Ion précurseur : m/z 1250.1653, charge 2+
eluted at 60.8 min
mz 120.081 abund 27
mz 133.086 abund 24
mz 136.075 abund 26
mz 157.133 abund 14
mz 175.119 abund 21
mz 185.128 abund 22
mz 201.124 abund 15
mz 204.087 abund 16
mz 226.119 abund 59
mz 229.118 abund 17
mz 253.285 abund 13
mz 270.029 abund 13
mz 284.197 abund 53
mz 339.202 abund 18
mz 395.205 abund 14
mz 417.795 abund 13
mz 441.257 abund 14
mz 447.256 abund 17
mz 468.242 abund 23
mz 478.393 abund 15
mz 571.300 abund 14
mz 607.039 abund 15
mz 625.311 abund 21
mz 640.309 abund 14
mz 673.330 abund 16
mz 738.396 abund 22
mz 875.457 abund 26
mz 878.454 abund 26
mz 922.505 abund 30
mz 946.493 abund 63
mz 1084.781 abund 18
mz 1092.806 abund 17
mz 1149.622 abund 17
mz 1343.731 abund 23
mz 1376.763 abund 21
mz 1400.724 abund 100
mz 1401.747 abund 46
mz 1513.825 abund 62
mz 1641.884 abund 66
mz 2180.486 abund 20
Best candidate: ALVYYTFGALGGNLIAHMVLGYR, confident, 99%
Modifications: none; Elemental formula: C118H179N29O29S; Precursor error: +0.7 ppm; Explained intensity: 42%; Bonds covered: 11 of 22; From protein: Protein sel-1 homolog 1 (SEL1L, Q9UBV2); Taxon: Homo sapiens; Residues the ladder does not order: A1-L2, Y5-F7, G8-A9, L10-G11, G12-I15, M18-L20, G21-Y22
Peak identities:
ion	m/z
imm. F	120.081
imm. Y	136.075
a2	157.133
y1	175.119
b2	185.128
b3	284.197
y3	395.205
b4	447.256
y6	738.396
y7	875.457
y8	946.493
y12	1343.731
y14	1513.825
y16	1641.884

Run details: The sample is from Homo sapiens. The digesting enzyme was trypsin. The method of fragmentation was HCD.